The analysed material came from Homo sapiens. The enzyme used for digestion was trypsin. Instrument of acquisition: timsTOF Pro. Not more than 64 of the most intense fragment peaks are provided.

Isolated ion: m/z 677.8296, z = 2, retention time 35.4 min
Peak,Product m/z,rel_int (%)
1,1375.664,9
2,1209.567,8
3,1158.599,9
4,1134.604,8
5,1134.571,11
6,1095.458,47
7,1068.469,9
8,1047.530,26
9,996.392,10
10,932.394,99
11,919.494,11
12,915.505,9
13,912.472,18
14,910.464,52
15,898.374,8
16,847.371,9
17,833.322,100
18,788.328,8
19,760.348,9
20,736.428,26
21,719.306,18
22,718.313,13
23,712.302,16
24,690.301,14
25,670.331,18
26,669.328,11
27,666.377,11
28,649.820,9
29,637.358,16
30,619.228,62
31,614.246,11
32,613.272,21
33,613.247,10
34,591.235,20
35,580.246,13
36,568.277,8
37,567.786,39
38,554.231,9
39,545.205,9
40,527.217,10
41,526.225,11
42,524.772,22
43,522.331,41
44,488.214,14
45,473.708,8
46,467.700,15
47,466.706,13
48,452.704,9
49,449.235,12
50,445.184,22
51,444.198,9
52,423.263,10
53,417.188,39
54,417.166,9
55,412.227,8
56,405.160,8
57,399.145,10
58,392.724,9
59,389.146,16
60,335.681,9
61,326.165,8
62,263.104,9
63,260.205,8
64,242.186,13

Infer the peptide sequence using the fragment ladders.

Precursor neutral mass is 1353.645 Da (m/z 677.8296, charge state 2+).

The y-ion series, read from the C-terminus, with a start of 19.018 (water plus a proton):
y? 423.263: +404.245 = a stretch that the mass alone does not identify
y? 522.331: +99.068 = V
y? 637.358: +115.027 = D
y? 736.428: +99.070 = V
y? 910.464: +174.036 = C(+71.04)
y? 1047.530: +137.066 = H
y? 1134.571: +87.041 = S
Spacing between the final y ion and MH+: 220.08 = perhaps G + Y (order unknown)

Start at 1.007 (a proton) and follow the b series from the N-terminus:
b? 445.184: +444.177 = a stretch that the mass alone does not identify
b? 619.228: +174.044 = C(+71.04)
b? 833.322: +214.094 = perhaps D + V (order unknown)
b? 932.394: +99.072 = V
b? 1095.458: +163.064 = Y
Whole peptide (MH+, less water) minus the last b ion: 241.18 = perhaps K + L/I (order unknown)

Partial sequence: (220.08 Da)SHC(pam)VDVY(241.18 Da).

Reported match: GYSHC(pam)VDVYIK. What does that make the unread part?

220.08: GY, 220.085 by calculation
241.18: IK, 241.179 by calculation
The whole peptide comes to 1353.639 Da, against 1353.645 measured.

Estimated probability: 99%
What each peak is:
ion	m/z
y2-H2O	242.186
internal SHC(pam)	399.145
b7++	417.166
a4	417.188
y3	423.263
b4	445.184
b8++	466.706
y4	522.331
y9++	567.786
a5	591.235
b5	619.228
y5	637.358
y6	736.428
b7	833.322
y7	910.464
b8	932.394
y8	1047.530
b9	1095.458
y9	1134.571